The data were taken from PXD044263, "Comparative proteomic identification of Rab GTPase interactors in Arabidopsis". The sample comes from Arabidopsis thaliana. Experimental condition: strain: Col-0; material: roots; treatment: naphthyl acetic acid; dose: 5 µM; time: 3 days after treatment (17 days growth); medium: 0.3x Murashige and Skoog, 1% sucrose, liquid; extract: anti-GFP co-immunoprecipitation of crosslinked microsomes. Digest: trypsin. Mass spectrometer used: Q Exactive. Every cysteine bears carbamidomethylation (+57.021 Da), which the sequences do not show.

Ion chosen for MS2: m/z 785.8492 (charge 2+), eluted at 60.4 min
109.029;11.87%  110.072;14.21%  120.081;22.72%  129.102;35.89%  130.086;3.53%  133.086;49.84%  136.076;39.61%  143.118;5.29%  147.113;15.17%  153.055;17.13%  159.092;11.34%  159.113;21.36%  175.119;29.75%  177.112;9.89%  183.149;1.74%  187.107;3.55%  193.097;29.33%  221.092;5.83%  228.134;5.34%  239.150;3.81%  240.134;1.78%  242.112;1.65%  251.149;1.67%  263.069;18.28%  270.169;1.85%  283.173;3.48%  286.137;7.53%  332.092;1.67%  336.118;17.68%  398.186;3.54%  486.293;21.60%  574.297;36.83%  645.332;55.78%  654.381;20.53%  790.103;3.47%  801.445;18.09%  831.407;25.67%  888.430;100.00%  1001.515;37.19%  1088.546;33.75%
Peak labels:
175.12 → y1 +R
574.30 → y5
645.33 → y6 +A
831.41 → y7 +W
888.43 → y8 +G
1001.52 → y9 +L
1088.55 → y10 +S
221.09 → b2 +GY
336.12 → b3 +D
193.10 → a2
263.07 → DM[Oxidation] internal
136.08 → imm Y
159.09 → imm W
Peptide candidates: {"GYDM[Oxidation]SLGWAGNVER": "very high"}
Elemental formula: C67H99N19O23S
Theoretical neutral mass: 1569.6882 Da
Mass error: -2.8 ppm
Intensity explained: 59%
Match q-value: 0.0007
Neutral mass: 1569.684 Da
Residues the ladder does not order: G1-Y2, G10-E13